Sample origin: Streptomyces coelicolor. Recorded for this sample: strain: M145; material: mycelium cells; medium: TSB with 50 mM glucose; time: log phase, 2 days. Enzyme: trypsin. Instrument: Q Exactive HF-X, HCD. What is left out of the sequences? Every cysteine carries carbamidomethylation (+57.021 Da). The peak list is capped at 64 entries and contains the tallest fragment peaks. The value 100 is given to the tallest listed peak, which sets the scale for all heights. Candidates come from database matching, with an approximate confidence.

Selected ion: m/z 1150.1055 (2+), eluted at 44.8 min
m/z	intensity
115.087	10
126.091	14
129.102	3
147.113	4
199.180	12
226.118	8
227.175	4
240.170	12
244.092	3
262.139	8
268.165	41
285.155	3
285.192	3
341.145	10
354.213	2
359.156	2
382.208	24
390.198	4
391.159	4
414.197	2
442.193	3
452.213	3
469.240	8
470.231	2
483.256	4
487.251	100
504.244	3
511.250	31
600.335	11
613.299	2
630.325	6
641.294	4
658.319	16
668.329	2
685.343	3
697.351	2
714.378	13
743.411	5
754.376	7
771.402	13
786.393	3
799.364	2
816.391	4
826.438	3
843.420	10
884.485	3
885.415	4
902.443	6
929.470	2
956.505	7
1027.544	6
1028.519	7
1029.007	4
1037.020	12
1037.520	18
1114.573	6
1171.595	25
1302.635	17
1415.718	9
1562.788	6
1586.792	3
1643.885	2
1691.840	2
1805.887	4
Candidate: LIPK[+42.0106]NEFLMGSALENLPQDK - 99%
Modifications: acetylation on K4
Molecular formula: C103H167N25O32S
Calculated monoisotopic mass: 2298.1930 Da
Precursor mass error: +1.5 ppm
Neutral mass: 2298.196 Da
Interpreted peaks: y1 (147.11) | y2 (262.14) | y3 (390.20) | y4 (487.25) | y5 (600.34) | y6 (714.38) | y7 (843.42) | y8 (956.51) | y9 (1027.54) | y10 (1114.57) | y11 (1171.60) | y12 (1302.64) | y13 (1415.72) | y14 (1562.79) | y15 (1691.84) | y16 (1805.89) | y18^2 (1037.02) | b2 (227.18) | b7 (884.49) | y1-18 (129.10) | y4-18 (469.24) | y6-17 (697.35) | a2 (199.18) | int PQ (226.12) | int PK[+42.0106]-28 (240.17) | int NE (244.09) | int PK[+42.0106] (268.17) | int K[+42.0106]N (285.16) | int PQD (341.15) | int PK[+42.0106]N (382.21) | int NEF (391.16) | int K[+42.0106]NE (414.20) | int NEFL (504.24) | int PK[+42.0106]NE (511.25) | int PK[+42.0106]NEF (658.32) | int PK[+42.0106]NEFL (771.40) | K(ac)-17 immonium (126.09) | y18^2 isotope (1037.52)